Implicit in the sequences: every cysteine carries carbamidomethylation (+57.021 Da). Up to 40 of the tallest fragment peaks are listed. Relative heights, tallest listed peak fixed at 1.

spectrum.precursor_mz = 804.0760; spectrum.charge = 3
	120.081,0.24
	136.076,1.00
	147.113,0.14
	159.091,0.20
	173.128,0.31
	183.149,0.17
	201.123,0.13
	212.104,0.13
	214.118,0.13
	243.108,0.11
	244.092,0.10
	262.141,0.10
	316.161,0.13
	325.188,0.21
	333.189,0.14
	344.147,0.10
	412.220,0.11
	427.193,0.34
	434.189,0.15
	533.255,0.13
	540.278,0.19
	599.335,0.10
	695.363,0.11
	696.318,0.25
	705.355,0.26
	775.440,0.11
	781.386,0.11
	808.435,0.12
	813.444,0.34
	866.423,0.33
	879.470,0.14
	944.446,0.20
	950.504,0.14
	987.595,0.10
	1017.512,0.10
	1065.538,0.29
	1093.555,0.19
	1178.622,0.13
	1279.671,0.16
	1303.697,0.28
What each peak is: 147.113: y1, 262.141: y2, 434.189: y4, 533.255: y5, 696.318: y6, 866.423: y8, 1093.555: y10, 1303.697: y12, 214.118: b2, 781.386: b8, 944.446: b9, 243.108: internal AGN, 325.188: internal PIN, 136.076: imm Y
Possible identities:
  VNEPVAGNYYPINLGIYVGDDK [high, 90%]
Formula: C110H164N26O35
Calculated monoisotopic mass: 2409.1852 Da
Matched intensity: 43%
Bonds covered: 11 of 21
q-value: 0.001
Protein match: Alpha-mannosidase (OLEA9_A112266, A0A8S0RG03)
Residues: 760-781
Species: Olea europaea
Observed mass: 2409.206 Da
Residues the ladder does not order: V1-N2, E3-N8, P11-I12, N13-L14, G15-I16, G19-D20

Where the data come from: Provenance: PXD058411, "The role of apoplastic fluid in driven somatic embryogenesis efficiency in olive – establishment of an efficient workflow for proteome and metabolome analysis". Organism(s): Olea europaea subsp. europaea. Protein cleavage by trypsin. The instrument used was Orbitrap Exploris 240.